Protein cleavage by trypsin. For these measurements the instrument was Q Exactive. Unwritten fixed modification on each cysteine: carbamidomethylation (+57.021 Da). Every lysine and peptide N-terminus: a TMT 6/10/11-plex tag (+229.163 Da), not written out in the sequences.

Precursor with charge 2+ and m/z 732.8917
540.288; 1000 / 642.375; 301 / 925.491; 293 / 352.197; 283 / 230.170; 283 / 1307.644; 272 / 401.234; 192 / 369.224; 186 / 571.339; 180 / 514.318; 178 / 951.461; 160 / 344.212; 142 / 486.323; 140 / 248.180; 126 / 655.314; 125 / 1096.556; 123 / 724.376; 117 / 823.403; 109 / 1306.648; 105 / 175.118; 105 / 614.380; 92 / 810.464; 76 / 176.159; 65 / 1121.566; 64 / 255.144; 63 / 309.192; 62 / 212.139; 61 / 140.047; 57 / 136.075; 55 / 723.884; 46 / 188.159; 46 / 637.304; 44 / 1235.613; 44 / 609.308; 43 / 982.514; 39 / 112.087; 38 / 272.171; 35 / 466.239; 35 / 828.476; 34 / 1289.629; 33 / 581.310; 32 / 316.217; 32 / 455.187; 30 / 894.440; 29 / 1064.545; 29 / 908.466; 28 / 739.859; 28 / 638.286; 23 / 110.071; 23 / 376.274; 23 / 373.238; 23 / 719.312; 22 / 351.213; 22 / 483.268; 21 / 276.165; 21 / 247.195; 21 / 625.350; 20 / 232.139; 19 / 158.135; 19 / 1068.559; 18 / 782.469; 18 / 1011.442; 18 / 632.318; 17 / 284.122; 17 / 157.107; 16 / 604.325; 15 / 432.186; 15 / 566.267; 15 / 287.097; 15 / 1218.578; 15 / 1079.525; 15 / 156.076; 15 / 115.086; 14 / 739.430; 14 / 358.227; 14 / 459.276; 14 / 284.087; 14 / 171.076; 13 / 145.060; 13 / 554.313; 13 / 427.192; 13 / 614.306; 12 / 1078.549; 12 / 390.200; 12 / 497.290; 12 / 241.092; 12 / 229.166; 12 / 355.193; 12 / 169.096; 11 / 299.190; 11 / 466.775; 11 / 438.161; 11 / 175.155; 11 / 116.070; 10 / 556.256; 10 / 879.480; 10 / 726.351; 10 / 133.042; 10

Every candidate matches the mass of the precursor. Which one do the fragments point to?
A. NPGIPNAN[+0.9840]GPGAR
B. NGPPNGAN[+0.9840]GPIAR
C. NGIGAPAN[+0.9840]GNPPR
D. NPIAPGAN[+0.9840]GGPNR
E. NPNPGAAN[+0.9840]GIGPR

C, that is, NGIGAPAN[+0.9840]GNPPR.

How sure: high
Fragment annotation: 540.288 is y5, 642.375 is b5, 925.491 is b8, 352.197 is y3-NH3, 230.170 is tag ion, 401.234 is b2, 369.224 is y3, 571.339 is b4, 514.318 is b3, 951.461 is y10, 344.212 is b1, 486.323 is a3, 655.314 is y6, 1096.556 is b10, 724.376 is parent-NH3²⁺, 823.403 is y8, 175.118 is y1, 614.380 is a5, 810.464 is b7, 1121.566 is y12, 255.144 is y2-NH3, 723.884 is parent-H2O²⁺, 982.514 is b9, 112.087 is immonium R-NH3, 272.171 is y2, 466.239 is y4-NH3, 316.217 is a1, 455.187 is PAN[+0.9840]GN internal, 894.440 is y9, 1064.545 is y11, 908.466 is b8-NH3, 638.286 is y6-NH3, 373.238 is a2, 351.213 is y3-H2O, 483.268 is y4, 625.350 is b5-NH3, 1068.559 is a10, 782.469 is a7, 284.122 is PAN[+0.9840] internal, 157.107 is y1-H2O, 287.097 is N[+0.9840]GN internal, 1079.525 is b10-NH3, 739.430 is b6, 554.313 is b4-NH3, 1078.549 is b10-H2O, 497.290 is b3-NH3, 169.096 is AP internal, 726.351 is y7